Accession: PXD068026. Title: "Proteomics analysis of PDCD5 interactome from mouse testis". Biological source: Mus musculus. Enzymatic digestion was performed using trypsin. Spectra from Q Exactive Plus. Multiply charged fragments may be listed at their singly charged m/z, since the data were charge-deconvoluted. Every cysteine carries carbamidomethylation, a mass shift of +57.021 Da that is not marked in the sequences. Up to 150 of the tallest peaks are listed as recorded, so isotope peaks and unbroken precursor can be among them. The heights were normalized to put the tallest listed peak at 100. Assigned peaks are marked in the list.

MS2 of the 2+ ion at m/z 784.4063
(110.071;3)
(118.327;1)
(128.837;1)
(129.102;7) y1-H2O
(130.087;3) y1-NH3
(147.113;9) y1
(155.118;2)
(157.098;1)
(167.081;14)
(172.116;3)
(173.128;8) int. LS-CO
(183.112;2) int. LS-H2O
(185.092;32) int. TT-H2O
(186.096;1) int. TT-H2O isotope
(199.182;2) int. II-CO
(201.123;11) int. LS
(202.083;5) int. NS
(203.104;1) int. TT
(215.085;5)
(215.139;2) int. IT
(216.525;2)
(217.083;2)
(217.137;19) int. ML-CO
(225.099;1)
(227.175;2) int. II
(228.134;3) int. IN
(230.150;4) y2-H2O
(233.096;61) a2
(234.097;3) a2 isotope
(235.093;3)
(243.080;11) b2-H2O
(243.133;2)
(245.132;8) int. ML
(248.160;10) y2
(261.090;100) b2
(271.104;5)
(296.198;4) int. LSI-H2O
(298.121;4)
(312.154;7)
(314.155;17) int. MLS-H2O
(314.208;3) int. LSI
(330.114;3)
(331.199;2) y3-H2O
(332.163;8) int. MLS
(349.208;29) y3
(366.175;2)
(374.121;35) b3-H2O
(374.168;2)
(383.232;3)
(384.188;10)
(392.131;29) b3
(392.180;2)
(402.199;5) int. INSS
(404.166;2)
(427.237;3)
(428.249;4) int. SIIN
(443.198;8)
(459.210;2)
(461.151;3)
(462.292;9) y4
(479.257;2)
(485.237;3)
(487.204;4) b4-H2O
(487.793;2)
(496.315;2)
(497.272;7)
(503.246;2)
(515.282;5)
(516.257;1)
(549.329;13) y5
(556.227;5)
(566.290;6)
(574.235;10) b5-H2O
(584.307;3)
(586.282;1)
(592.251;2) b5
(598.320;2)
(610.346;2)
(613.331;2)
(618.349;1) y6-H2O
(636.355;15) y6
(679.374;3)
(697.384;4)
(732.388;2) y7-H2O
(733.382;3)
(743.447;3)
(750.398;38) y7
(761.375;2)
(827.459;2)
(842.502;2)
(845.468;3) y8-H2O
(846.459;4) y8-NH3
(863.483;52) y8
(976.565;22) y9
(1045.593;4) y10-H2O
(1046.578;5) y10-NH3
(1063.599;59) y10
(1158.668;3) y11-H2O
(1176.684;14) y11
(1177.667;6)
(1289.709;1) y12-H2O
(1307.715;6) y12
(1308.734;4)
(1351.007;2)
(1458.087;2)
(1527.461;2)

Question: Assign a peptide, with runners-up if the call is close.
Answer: EMMLSIINSSITTK (99%)